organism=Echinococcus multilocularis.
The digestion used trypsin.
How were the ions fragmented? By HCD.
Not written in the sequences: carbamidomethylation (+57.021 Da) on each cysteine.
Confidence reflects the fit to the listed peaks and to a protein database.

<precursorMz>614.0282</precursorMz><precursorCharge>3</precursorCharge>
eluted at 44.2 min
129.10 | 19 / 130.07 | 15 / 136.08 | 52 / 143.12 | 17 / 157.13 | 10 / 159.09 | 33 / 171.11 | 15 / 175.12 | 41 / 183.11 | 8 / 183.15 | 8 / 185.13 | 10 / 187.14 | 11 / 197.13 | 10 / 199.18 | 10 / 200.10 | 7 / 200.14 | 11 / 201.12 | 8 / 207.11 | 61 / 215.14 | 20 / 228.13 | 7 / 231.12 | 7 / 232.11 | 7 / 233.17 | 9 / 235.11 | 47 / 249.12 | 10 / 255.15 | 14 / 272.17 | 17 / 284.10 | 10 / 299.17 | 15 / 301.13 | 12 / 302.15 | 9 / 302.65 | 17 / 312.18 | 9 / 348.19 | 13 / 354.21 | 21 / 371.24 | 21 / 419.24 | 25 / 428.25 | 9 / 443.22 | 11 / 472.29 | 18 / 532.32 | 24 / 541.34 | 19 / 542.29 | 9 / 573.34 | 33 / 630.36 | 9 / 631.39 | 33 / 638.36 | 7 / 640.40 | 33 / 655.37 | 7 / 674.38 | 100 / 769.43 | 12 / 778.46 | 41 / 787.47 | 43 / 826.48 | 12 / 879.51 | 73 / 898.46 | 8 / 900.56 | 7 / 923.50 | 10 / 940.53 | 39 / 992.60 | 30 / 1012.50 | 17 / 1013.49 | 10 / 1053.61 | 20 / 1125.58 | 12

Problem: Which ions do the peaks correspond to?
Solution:
* 175.12 = y1 +R
* 371.24 = y3 +PV
* 472.29 = y4 +T
* 573.34 = y5 +T
* 674.38 = y6 +T
* 787.47 = y7 +L
* 900.56 = y8 +L
* 428.25 = b4
* 541.34 = b5 +I
* 640.40 = b6 +V
* 826.48 = b7 +W
* 940.53 = b8 +N
* 1053.61 = b9 +L
* 354.21 = y3-NH3
* 228.13 = y4-NH3 2+
* 923.50 = b8-NH3
* 159.09 = immonium W

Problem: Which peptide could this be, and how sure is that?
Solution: KGELIVWNLLTTTPVR
ID confidence: 0.98